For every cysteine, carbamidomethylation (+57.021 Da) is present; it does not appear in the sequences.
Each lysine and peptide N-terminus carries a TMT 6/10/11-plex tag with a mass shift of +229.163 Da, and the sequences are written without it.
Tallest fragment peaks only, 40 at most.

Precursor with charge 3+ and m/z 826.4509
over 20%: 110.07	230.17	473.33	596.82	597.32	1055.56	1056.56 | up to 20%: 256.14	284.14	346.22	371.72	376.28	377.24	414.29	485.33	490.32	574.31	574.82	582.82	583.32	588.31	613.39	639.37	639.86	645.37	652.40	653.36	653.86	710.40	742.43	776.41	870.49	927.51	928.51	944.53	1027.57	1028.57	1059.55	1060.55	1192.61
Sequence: ALAQEQGQHLIPWMGDPK (prob. 0.99)
Elemental formula: C106[13C]8H179N27[15N]2O30S
Calculated monoisotopic mass: 2476.3302 Da
Mass error: +0.3 ppm
Matched intensity: 81%
Bonds covered: 14 of 17
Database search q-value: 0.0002
Protein's organism: Mus musculus
Neutral mass: 2476.331 Da
Order taken from the database: A1-L2, P12-W13, G15-D16
Annotated peaks:
* 110.07 = imm(H)
* 230.17 = intact tag
* 256.14 = int PW-28
* 284.14 = int PW
* 376.28 = y1
* 414.29 = b2
* 473.33 = y2
* 485.33 = b3
* 596.82 = b9^2
* 597.32 = b9^2+i
* 613.39 = b4
* 645.37 = y4
* 653.36 = b10^2
* 653.86 = b10^2+i
* 742.43 = b5
* 776.41 = y5
* 870.49 = b6
* 927.51 = b7
* 928.51 = b7+i
* 1027.57 = a8
* 1028.57 = a8+i
* 1055.56 = b8
* 1056.56 = b8+i
* 1059.55 = y7
* 1060.55 = y7+i
* 1192.61 = b9

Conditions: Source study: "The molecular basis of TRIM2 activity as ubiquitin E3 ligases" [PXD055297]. The study's record names Homo sapiens and Mus musculus. Sample details: method: TMT isobaric labelling, high pH reversed-phase fractionation, nanoLC-MS/MS DDA; fraction: fraction 3. Digestion protease: trypsin. Precursors were fragmented using HCD.